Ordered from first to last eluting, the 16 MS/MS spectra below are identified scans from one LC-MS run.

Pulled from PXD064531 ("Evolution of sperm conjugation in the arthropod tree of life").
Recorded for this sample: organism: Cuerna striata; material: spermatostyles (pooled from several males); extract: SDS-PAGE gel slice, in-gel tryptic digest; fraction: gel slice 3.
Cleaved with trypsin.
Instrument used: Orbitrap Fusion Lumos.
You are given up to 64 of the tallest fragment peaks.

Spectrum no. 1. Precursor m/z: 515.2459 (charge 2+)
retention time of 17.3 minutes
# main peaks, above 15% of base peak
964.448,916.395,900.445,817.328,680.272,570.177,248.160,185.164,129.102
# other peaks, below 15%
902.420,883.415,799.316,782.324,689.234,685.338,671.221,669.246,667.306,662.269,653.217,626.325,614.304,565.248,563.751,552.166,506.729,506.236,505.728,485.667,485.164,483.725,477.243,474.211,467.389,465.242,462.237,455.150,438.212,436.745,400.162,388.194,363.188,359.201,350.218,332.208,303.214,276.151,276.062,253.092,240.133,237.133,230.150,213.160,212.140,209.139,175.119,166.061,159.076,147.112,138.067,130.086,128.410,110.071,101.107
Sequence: IVHDSDDTK (99%)
Share of listed intensity explained: 64% | Order taken from the database: S5-D6
Matched peaks: y1 at 147.112, y2 at 248.160, y3 at 363.188, y5 at 565.248, y6 at 680.272, y7 at 817.328, y8 at 916.395, b2 at 213.160, b3 at 350.218, b4 at 465.242, b6 at 667.306, b7 at 782.324, y1-H2O at 129.102, y1-NH3 at 130.086, y2-H2O at 230.150, y6-H2O at 662.269, y7-H2O at 799.316, y7-H2O(2+) at 400.162, b3-H2O at 332.208, a2 at 185.164, prec-H2O(2+) at 506.236, prec-NH3(2+) at 506.729, internal-VH-CO at 209.139, internal-VH at 237.133, internal-HD at 253.092, internal-HDSD at 455.150, K immonium at 101.107, H immonium at 110.071

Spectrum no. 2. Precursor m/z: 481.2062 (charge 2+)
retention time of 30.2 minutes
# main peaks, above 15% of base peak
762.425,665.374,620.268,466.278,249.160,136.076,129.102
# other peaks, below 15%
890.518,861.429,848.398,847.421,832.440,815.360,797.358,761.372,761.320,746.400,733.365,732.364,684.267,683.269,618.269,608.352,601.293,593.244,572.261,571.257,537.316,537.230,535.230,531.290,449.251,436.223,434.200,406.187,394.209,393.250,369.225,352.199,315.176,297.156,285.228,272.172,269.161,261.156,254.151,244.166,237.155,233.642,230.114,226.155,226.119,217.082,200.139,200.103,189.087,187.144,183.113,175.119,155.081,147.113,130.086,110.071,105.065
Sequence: [+42.0106]-ASC[+57.0215]GDNAPK (90%)
Share of listed intensity explained: 12% | Order taken from the database: A1-S2, G4-A7
Matched peaks: y1 at 147.113, y2 at 244.166, y6 at 601.293, y7 at 761.320, y1-H2O at 129.102, y1-NH3 at 130.086, y2-H2O at 226.155

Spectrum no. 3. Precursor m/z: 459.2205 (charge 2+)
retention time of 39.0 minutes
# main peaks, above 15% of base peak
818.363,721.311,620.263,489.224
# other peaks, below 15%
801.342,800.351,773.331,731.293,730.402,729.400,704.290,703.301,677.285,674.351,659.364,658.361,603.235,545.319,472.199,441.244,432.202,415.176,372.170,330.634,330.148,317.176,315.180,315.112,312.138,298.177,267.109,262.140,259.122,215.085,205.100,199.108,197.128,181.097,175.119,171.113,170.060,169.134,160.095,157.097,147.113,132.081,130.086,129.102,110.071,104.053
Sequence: VPTMGPC[+57.0215]R (99%)
Share of listed intensity explained: 82% | Order taken from the database: P6-C7
Matched peaks: y1 at 175.119, y3 at 432.202, y4 at 489.224, y5 at 620.263, y6 at 721.311, y7 at 818.363, b2 at 197.128, b3 at 298.177, y3-NH3 at 415.176, y4-NH3 at 472.199, y5-NH3 at 603.235, y6-H2O at 703.301, y6-NH3 at 704.290, y7-H2O at 800.351, y7-NH3 at 801.342, a2 at 169.134, internal-PT-CO at 171.113, internal-PT-H2O at 181.097, internal-PT at 199.108, internal-PTM-H2O at 312.138, internal-GPC[+57.0215] at 315.112, internal-PTM at 330.148, M immonium at 104.053

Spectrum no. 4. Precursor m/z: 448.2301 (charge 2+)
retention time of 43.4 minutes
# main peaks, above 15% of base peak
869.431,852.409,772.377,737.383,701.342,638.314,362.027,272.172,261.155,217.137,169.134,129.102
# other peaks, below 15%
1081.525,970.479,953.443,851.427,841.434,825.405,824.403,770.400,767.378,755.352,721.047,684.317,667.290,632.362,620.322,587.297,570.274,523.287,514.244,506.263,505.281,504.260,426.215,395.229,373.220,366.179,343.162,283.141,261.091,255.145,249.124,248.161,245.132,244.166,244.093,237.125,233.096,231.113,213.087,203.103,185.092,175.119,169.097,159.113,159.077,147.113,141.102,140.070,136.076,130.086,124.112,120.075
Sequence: SAVDQFTK (99%)
Share of listed intensity explained: 19% | Order taken from the database: S1-A2
Matched peaks: y1 at 147.113, y2 at 248.161, y3 at 395.229, y4 at 523.287, y5 at 638.314, y6 at 737.383, b2 at 159.077, y1-H2O at 129.102, y1-NH3 at 130.086, y4-H2O at 505.281, y4-NH3 at 506.263

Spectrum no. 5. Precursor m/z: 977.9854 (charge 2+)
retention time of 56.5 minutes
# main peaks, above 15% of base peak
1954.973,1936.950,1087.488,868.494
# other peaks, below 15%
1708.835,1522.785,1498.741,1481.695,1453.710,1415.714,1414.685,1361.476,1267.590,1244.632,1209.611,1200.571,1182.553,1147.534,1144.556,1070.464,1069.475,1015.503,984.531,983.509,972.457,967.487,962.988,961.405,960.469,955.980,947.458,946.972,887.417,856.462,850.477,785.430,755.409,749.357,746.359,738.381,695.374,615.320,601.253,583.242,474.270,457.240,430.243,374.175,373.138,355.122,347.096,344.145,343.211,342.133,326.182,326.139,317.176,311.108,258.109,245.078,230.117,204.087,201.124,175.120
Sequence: QTWSSRPEDLPPSPTTR (90%)
Share of listed intensity explained: 63% | Order taken from the database: Q1-T2, W3-R6, P7-E8, P11-S13, P14-T16
Matched peaks: y1 at 175.120, y4 at 474.270, y7 at 755.409, y8 at 868.494, y9 at 983.509, y11 at 1209.611, b2 at 230.117, b6 at 746.359, b8 at 972.457, b9 at 1087.488, b10 at 1200.571, b13 at 1481.695, y4-NH3 at 457.240, y7-NH3 at 738.381, y8-H2O at 850.477, y15-NH3 at 1708.835, b9-H2O at 1069.475, b9-NH3 at 1070.464, b10-H2O at 1182.553, a13 at 1453.710, prec at 1954.973, internal-PED at 342.133

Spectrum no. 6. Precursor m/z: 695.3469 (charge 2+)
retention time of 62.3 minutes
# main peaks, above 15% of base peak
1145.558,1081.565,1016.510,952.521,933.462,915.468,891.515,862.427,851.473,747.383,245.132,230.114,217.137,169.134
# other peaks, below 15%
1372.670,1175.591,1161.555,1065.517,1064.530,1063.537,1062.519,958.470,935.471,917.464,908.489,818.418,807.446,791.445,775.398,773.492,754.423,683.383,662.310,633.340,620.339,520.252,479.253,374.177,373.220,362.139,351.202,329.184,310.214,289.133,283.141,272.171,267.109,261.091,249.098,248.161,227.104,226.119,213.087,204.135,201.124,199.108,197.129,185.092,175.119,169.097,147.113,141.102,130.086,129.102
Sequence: LMETPANLM[+15.9949]TPR (99%)
Share of listed intensity explained: 50% | Order taken from the database: L1-M2
Matched peaks: y1 at 175.119, y2 at 272.171, y3 at 373.220, y4 at 520.252, y5 at 633.340, y6 at 747.383, y7 at 818.418, y8 at 915.468, y9 at 1016.510, y10 at 1145.558, b2 at 245.132, b3 at 374.177, y6-CH4SO at 683.383, y7-CH4SO at 754.423, y8-CH4SO at 851.473, y9-CH4SO at 952.521, y10-CH4SO at 1081.565, a2 at 217.137, internal-PAN at 283.141, internal-MET at 362.139

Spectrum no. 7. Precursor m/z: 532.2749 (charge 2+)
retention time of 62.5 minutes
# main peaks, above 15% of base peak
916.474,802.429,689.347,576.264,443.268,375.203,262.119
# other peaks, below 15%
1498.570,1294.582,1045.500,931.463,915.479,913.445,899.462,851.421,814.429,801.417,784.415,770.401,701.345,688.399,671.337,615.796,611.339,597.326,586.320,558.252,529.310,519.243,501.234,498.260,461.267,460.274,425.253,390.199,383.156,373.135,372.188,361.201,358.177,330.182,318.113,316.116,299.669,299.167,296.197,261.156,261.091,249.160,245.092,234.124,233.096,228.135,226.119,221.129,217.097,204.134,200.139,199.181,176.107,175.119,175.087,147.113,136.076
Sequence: FNLIGEEGGK (99%)
Share of listed intensity explained: 73% | Order taken from the database: none
Matched peaks: y1 at 147.113, y2 at 204.134, y3 at 261.156, y4 at 390.199, y5 at 519.243, y6 at 576.264, y7 at 689.347, y8 at 802.429, y9 at 916.474, b2 at 262.119, b3 at 375.203, y4-H2O at 372.188, y5-H2O at 501.234, y6-H2O at 558.252, y7-H2O at 671.337, y8-H2O at 784.415, b2-NH3 at 245.092, b3-NH3 at 358.177, a2 at 234.124, internal-NL-CO at 200.139, internal-NL at 228.135, internal-GEE at 316.116, internal-GEEG at 373.135

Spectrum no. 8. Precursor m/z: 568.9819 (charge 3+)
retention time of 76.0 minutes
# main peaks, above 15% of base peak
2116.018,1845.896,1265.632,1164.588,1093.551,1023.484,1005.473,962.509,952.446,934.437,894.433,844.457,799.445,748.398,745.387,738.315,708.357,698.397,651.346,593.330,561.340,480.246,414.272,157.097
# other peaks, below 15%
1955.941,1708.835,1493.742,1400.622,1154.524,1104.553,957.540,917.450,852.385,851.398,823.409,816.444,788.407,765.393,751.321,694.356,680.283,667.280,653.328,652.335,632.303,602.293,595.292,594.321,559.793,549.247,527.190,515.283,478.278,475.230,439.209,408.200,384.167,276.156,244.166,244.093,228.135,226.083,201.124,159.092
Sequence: KGPYDALVLPGGAGYVK (90%)
Share of listed intensity explained: 18% | Order taken from the database: K1-A6, G12-K17
Matched peaks: y6 at 594.321, y7 at 651.346, y8 at 748.398, b6 at 632.303, b7 at 745.387, b8 at 844.457, b9 at 957.540
Probably mixed in: GVAAQHSQDLTAMYTHFPGLK (4+), giving b2 at 157.097, b3 at 228.135, y4 at 414.272, y5 at 561.340, y6 at 698.397, y7 at 799.445, y8 at 962.509, y9 at 1093.551, y10 at 1164.588, y11 at 1265.632, y13 at 1493.742, y15 at 1708.835, y16 at 1845.896, y19 at 2116.018

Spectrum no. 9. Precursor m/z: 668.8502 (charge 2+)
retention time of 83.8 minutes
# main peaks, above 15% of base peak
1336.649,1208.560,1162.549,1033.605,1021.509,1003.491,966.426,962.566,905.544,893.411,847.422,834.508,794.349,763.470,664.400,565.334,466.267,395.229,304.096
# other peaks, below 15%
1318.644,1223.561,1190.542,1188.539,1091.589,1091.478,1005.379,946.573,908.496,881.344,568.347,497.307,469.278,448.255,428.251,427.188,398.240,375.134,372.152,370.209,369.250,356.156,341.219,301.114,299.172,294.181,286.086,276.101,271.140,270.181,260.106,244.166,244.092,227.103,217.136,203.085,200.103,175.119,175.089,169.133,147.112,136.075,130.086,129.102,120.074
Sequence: GDMAGAAVVVATFK (99%)
Share of listed intensity explained: 48% | Order taken from the database: G1-M3
Matched peaks: y1 at 147.112, y2 at 294.181, y3 at 395.229, y4 at 466.267, y5 at 565.334, y6 at 664.400, y7 at 763.470, y8 at 834.508, y9 at 905.544, y10 at 962.566, y11 at 1033.605, b3 at 304.096, b4 at 375.134, y1-H2O at 129.102, y1-NH3 at 130.086, y4-H2O at 448.255, b3-H2O at 286.086, a3 at 276.101, internal-MA-CO at 175.089, internal-AGA at 200.103, internal-MA at 203.085, internal-MAG at 260.106, internal-AVV at 270.181, internal-AGAA at 271.140, internal-GAAV at 299.172, internal-AAVV at 341.219, internal-AVVV at 369.250

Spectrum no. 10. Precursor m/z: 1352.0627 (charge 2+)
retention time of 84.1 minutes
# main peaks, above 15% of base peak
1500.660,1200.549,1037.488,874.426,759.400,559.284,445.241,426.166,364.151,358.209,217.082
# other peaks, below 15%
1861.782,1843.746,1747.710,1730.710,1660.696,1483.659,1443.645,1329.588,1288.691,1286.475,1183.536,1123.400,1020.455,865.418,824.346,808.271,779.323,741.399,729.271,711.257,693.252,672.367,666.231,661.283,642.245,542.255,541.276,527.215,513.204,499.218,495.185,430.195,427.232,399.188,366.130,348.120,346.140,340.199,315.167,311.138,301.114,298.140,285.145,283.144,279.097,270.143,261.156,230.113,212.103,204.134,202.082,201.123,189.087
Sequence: SEFYDSLNSC[+57.0215]GNEYYDSLNSPGGK (99%)
Share of listed intensity explained: 89% | Order taken from the database: S1-E2, L7-N8, G23-K24
Matched peaks: y2 at 204.134, y3 at 261.156, y4 at 358.209, y5 at 445.241, y6 at 559.284, y7 at 672.367, y8 at 759.400, y9 at 874.426, y10 at 1037.488, y11 at 1200.549, y12 at 1329.588, y13 at 1443.645, y14 at 1500.660, y15 at 1660.696, y16 at 1747.710, b2 at 217.082, b3 at 364.151, b4 at 527.215, b5 at 642.245, b6 at 729.271, y4-H2O at 340.199, y5-H2O at 427.232, y6-H2O at 541.276, y6-NH3 at 542.255, y10-NH3 at 1020.455, y11-NH3 at 1183.536, y16-NH3 at 1730.710, y17-H2O at 1843.746, b3-H2O at 346.140, b6-H2O at 711.257, b7-H2O at 824.346, a2 at 189.087, a4 at 499.218, internal-SL at 201.123, internal-NS at 202.082, internal-PGG at 212.103, internal-YD at 279.097, internal-FY-CO at 283.144, internal-GNE at 301.114, internal-FY at 311.138, internal-SLN at 315.167, internal-YDS-H2O at 348.120, internal-YDS at 366.130, internal-FYD at 426.166, internal-DSLN at 430.195

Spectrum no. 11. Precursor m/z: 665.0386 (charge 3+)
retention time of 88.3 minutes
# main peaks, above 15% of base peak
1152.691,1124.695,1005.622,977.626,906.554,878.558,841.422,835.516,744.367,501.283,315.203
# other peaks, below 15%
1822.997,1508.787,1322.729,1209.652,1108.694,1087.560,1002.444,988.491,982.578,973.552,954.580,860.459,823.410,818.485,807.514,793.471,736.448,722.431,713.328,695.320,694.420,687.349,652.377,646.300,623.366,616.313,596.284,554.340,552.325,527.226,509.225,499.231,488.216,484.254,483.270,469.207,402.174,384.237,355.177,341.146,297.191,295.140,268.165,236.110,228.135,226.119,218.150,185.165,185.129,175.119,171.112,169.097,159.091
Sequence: AVLNRPALAVFPGADWPAK (99%)
Share of listed intensity explained: 86% | Order taken from the database: A1-V2, L3-R5, P6-A7, A18-K19
Matched peaks: y2 at 218.150, y3 at 315.203, y4 at 501.283, y5 at 616.313, y6 at 687.349, y7 at 744.367, y8 at 841.422, y9 at 988.491, y10 at 1087.560, y17 at 1822.997, b2 at 171.112, b5 at 554.340, b7 at 722.431, b8 at 835.516, b9 at 906.554, b10 at 1005.622, b11 at 1152.691, y3-H2O at 297.191, y4-H2O at 483.270, y4-NH3 at 484.254, y8-H2O at 823.410, b8-NH3 at 818.485, a9 at 878.558, a10 at 977.626, a11 at 1124.695, internal-PA at 169.097, internal-AL at 185.129, internal-PGA at 226.119, internal-LN at 228.135, internal-PGAD at 341.146, internal-WPA at 355.177, internal-LNR at 384.237, internal-PGADW at 527.226, W immonium at 159.091

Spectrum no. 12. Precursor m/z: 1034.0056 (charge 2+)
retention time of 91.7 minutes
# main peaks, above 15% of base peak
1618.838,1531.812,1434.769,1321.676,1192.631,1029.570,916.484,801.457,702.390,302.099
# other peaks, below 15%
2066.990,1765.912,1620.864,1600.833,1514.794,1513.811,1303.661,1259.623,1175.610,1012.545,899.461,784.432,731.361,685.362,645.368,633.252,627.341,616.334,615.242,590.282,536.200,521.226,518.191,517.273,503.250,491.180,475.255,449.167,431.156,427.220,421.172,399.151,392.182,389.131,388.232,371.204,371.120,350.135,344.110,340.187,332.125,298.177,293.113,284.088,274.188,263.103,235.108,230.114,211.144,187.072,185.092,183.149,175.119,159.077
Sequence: DADFSPIEYLDVGKENVR (99%)
Share of listed intensity explained: 96% | Order taken from the database: D1-A2
Matched peaks: y1 at 175.119, y2 at 274.188, y3 at 388.232, y4 at 517.273, y5 at 645.368, y6 at 702.390, y7 at 801.457, y8 at 916.484, y9 at 1029.570, y10 at 1192.631, y11 at 1321.676, y12 at 1434.769, y13 at 1531.812, y14 at 1618.838, y15 at 1765.912, b2 at 187.072, b3 at 302.099, b4 at 449.167, b5 at 536.200, b6 at 633.252, y3-NH3 at 371.204, y6-NH3 at 685.362, y7-NH3 at 784.432, y8-NH3 at 899.461, y9-NH3 at 1012.545, y10-NH3 at 1175.610, y11-H2O at 1303.661, y13-H2O at 1513.811, y13-NH3 at 1514.794, y14-H2O at 1600.833, b3-H2O at 284.088, b4-H2O at 431.156, b5-H2O at 518.191, b6-H2O at 615.242, a2 at 159.077, a4 at 421.172, internal-PI-CO at 183.149, internal-SP at 185.092, internal-PI at 211.144, internal-FS at 235.108, internal-DF at 263.103, internal-EY at 293.113, internal-SPI at 298.177, internal-DFS-H2O at 332.125, internal-PIE at 340.187, internal-DFS at 350.135, internal-YLD at 392.182, internal-SPIE at 427.220, internal-PIEY at 503.250, internal-EYLD at 521.226, internal-PIEYL at 616.334, internal-PIEYLD at 731.361

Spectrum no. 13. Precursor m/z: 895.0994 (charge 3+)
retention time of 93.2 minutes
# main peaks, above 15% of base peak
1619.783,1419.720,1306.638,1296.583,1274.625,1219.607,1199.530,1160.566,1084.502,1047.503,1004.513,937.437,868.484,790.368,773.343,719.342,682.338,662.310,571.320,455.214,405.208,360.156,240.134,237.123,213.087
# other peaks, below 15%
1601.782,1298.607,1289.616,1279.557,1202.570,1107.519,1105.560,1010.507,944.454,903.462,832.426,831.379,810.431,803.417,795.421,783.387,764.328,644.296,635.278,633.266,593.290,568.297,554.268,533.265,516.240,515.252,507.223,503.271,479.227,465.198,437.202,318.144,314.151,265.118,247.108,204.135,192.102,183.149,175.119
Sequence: YTAEKPIEDINIPDFFQEQGGSGK (99%)
Share of listed intensity explained: 60% | Order taken from the database: Y1-T2, P6-D9, I10-N11, G20-S22, G23-K24
Matched peaks: y2 at 204.135, y5 at 405.208, y6 at 533.265, y7 at 662.310, y8 at 790.368, y9 at 937.437, y10 at 1084.502, y11 at 1199.530, y12 at 1296.583, y21(3+) at 783.387, b2 at 265.118, b4 at 465.198, b5 at 593.290, b9 at 1047.503, b11 at 1274.625, y6-H2O at 515.252, y6-NH3 at 516.240, y7-H2O at 644.296, y8-NH3 at 773.343, y12-NH3 at 1279.557, y15-NH3 at 1619.783, b2-H2O at 247.108, b3-H2O at 318.144, a2 at 237.123, a4 at 437.202, internal-PD at 213.087, internal-PDF at 360.156, internal-PIED at 455.214, internal-PDFF at 507.223, internal-PIEDI at 568.297, internal-PDFFQ at 635.278, internal-PIEDIN at 682.338, internal-PDFFQE at 764.328

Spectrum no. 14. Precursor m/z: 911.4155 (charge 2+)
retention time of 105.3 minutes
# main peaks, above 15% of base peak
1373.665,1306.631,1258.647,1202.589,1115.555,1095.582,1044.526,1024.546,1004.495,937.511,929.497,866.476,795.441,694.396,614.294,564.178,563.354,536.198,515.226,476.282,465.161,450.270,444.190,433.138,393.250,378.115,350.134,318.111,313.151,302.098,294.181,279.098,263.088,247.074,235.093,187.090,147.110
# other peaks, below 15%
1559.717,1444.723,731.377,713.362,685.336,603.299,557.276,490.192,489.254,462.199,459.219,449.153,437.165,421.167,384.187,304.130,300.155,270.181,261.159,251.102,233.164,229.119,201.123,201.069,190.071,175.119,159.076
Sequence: MMDADYASAATMLGVFK (99%)
Share of listed intensity explained: 68% | Order taken from the database: F16-K17
Matched peaks: y2 at 294.181, y3 at 393.250, y4 at 450.270, y5 at 563.354, y6 at 694.396, y7 at 795.441, y8 at 866.476, y9 at 937.511, y10 at 1024.546, y11 at 1095.582, y12 at 1258.647, y13 at 1373.665, y14 at 1444.723, y15 at 1559.717, b2 at 263.088, b3 at 378.115, b4 at 449.153, b5 at 564.178, a2 at 235.093, internal-AS at 159.076, internal-MD at 247.074, internal-DY-CO at 251.102, internal-LGV at 270.181, internal-DY at 279.098, internal-DAD at 302.098, internal-ATM at 304.130, internal-MDA at 318.111, internal-ADY at 350.134, internal-ADYA at 421.167, internal-MDAD at 433.138, internal-DYAS at 437.165, internal-DADY at 465.161

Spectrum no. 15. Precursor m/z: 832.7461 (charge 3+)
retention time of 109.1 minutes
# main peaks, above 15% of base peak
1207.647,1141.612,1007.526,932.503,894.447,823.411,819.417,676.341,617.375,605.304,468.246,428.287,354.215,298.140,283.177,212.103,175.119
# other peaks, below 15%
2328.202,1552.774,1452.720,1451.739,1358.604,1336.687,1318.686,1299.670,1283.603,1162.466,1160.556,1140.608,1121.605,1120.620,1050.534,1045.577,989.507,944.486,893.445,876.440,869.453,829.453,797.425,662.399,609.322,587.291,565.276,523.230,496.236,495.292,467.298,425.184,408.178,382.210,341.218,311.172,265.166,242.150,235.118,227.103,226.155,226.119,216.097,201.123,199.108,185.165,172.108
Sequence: GPGVALGMFNTDESIIAFAHSSFK (99%)
Share of listed intensity explained: 55% | Order taken from the database: G1-G3, G7-N10, T11-D12, S21-K24
Matched peaks: y4 at 468.246, y5 at 605.304, y6 at 676.341, y7 at 823.411, y8 at 894.447, y9 at 1007.526, y10 at 1120.620, y11 at 1207.647, y12 at 1336.687, y14 at 1552.774, b3 at 212.103, b4 at 311.172, b5 at 382.210, b6 at 495.292, y5-H2O at 587.291, y8-H2O at 876.440, y12-H2O at 1318.686, b14-H2O at 1358.604, a4 at 283.177, a5 at 354.215, a6 at 467.298, internal-SI at 201.123, internal-NT at 216.097, internal-ALG at 242.150, internal-GVAL at 341.218

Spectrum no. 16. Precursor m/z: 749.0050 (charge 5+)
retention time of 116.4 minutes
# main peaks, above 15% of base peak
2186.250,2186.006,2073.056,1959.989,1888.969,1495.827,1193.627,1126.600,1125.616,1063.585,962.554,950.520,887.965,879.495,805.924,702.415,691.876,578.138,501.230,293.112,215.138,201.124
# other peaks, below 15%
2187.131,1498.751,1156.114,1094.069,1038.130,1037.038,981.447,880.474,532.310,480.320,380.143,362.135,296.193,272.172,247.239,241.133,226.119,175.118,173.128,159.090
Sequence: VPGLLVDGQALYESLIIADYLDEKYPQRPLHSK (90%)
Share of listed intensity explained: 63% | Order taken from the database: V1-L5, V6-Q9, L11-E13, S14-I16, D19-Y20, L21-D22, E23-K24, P26-K33
Matched peaks: y8 at 962.554, y9 at 1125.616, y11(2+) at 691.876, y13(2+) at 805.924, y15 at 1888.969, y16 at 1959.989, y17 at 2073.056, y17(2+) at 1037.038, y20(2+) at 1193.627, b5 at 480.320, b9 at 879.495, b10 at 950.520, internal-SL-CO at 173.128, internal-SL at 201.124, internal-PQ at 226.119, internal-YE at 293.112, internal-YES-H2O at 362.135, internal-YES at 380.143